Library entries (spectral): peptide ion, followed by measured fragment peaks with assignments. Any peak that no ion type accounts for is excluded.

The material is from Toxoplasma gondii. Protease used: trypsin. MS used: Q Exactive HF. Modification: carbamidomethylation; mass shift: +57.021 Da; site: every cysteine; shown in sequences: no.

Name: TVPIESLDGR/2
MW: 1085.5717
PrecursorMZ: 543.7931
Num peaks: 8
86.097 999 imm L/I
173.129 370 a2
232.141 215 y2
443.733 385 y8^2
547.283 268 y5
676.324 763 y6
789.425 193 y7
886.459 268 y8
Chance of being right: 99%